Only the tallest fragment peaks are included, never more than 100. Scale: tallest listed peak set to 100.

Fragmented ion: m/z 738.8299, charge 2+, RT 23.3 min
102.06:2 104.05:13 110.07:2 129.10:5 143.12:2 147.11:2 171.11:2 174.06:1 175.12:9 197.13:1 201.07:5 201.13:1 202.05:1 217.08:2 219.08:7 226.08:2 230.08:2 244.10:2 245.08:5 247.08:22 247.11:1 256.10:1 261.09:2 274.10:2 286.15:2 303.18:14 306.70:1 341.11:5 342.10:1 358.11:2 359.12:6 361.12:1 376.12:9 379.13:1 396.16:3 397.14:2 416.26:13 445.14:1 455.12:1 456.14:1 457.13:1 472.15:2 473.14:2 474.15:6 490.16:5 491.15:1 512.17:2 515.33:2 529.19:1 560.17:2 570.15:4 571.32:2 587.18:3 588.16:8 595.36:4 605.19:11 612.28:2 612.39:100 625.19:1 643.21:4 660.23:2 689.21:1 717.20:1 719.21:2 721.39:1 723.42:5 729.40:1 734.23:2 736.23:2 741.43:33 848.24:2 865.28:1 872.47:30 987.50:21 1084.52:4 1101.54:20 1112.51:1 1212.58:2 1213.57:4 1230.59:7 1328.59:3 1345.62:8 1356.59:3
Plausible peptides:
1. MDENDMEPVIQR - confident, 99%
Monoisotopic mass: 1475.6385 Da | Share of listed intensity explained: 85% | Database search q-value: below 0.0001 | From protein: Phage repressor protein (C3Y92_11350, A0A4P6HKM5) | Position in protein: 147-158 | Order not fixed by the main ion series: none
Labelled peaks:
102.06 → E immonium
104.05 → M immonium
175.12 → y1+
197.13 → int(PV)
217.08 → int(DE-CO)
219.08 → a2+
226.08 → int(EN-H2O)
230.08 → int(ND)
244.10 → int(EN)
245.08 → int(DE)
247.08 → b2+
261.09 → int(ME)
286.15 → y2-NH3+
303.18 → y2+
341.11 → int(DEN-H2O)
358.11 → b3-H2O+
359.12 → int(DEN)
361.12 → int(NDM)
376.12 → b3+
416.26 → y3+
472.15 → b4-H2O+
473.14 → b4-NH3+
474.15 → int(DEND)
490.16 → b4+
515.33 → y4+
587.18 → b5-H2O+
588.16 → b5-NH3+
595.36 → y5-NH3+
605.19 → b5+
612.39 → y5+
719.21 → b6-NH3+
723.42 → y6-H2O+
736.23 → b6+
741.43 → y6+
848.24 → b7-NH3+
865.28 → b7+
872.47 → y7+
987.50 → y8+
1084.52 → y9-NH3+
1101.54 → y9+
1212.58 → y10-H2O+
1213.57 → y10-NH3+
1230.59 → y10+
1328.59 → y11-NH3+
1345.62 → y11+

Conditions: Sample details: material: cells; genotype: wild type; treatment: electron donor: methanol; dose: 20 mM; medium: sulfate basal medium with cobalt and vitamin B12; time: mid-exponential phase. Proteolysis was carried out with trypsin. These are HCD spectra acquired on Orbitrap Exploris 480.